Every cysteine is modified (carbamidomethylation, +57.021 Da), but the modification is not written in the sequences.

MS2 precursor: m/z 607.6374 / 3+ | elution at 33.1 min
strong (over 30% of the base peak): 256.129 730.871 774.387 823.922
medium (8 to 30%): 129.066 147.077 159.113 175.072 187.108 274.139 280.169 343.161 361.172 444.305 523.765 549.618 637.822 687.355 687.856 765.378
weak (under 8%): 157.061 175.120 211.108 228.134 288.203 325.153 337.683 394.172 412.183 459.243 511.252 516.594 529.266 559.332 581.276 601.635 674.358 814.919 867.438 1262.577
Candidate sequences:
- SSVSSVLDEKDDDRIR - 99%
Elemental formula: C73H125N23O31 | Calculated monoisotopic mass: 1819.8912 Da | Mass error: -0.4 ppm | Matched intensity: 94% | Neutral mass: 1819.890 Da
Fragment matches:
| m/z | ion |
|---|---|
| 774.387 | y13++ |
| 256.129 | b3-H2O |
| 823.922 | y14++ |
| 730.871 | y12++ |
| 175.072 | b2 |
| 637.822 | y10++ |
| 147.077 | a2 |
| 523.765 | y8++ |
| 280.169 | y4++ |
| 444.305 | y3 |
| 687.856 | y11++ isotope |
| 687.355 | y11++ |
| 187.108 | int. SV |
| 159.113 | int. SV-CO |
| 274.139 | b3 |
| 361.172 | b4 |
| 343.161 | b4-H2O |
| 765.378 | y13-H2O++ |
| 549.618 | y14+++ |
| 581.276 | y9++ |
| 674.358 | y5 |
| 175.120 | y1 |
| 559.332 | y4 |
| 516.594 | y13+++ |
| 601.635 | prec-H2O+++ |
| 529.266 | b6-H2O |
| 1262.577 | b12 |
| 337.683 | y5++ |
| 157.061 | b2-H2O |
| 288.203 | y2 |
| 867.438 | y15++ |
| 814.919 | y14-H2O++ |
| 459.243 | y7++ |

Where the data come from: Source organism: Homo sapiens. Acquired with HCD fragmentation.